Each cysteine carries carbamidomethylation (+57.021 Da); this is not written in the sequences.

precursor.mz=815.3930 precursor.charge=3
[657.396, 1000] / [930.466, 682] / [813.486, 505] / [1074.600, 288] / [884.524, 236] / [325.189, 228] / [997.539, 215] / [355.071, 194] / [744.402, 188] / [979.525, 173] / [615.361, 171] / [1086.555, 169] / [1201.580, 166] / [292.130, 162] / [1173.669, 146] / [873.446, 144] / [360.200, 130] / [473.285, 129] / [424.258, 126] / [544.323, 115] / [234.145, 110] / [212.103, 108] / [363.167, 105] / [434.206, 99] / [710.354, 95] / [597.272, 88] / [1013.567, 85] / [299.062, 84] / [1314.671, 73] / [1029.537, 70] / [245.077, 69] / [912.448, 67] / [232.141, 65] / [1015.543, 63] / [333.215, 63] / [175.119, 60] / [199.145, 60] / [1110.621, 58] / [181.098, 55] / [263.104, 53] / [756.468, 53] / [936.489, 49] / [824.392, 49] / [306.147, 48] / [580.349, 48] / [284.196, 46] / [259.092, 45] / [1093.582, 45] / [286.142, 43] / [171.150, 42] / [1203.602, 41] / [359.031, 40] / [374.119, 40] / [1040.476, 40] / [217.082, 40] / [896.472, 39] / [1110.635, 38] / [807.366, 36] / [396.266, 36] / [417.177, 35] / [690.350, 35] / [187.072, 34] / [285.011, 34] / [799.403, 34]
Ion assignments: 234.145 (y2); 292.130 (b2); 306.147 (internal AAY); 325.189 (internal PNL); 333.215 (y3); 363.167 (b3); 374.119 (internal DEE); 417.177 (b4-NH3); 424.258 (internal VPNL); 434.206 (b4); 597.272 (b5); 657.396 (y6); 710.354 (b6); 756.468 (y7); 807.366 (b7-NH3); 813.486 (y8); 824.392 (b7); 884.524 (y9); 1013.567 (y10); 1040.476 (b9)
Proposed sequence: YQAAYLNSEFDEEAGVPNLVSK (0.99)
Calculated monoisotopic mass: 2443.1543 Da; Matched intensity: 42%; Cleavages seen: 14 of 21; Observed mass: 2443.157 Da

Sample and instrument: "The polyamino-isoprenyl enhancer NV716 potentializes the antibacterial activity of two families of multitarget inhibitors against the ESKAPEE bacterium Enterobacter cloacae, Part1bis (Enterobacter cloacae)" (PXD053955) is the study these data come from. organism=Enterobacter cloacae. Experimental condition: strain: ATCC 23355; material: cell lysate; extract: streptavidin enrichment of click-labelled proteins. Digestion of the proteins employed trypsin. The experiment used Q Exactive Plus as its mass spectrometer. Fragment m/z values are singly charged equivalents where a charge could be assigned, and as recorded otherwise.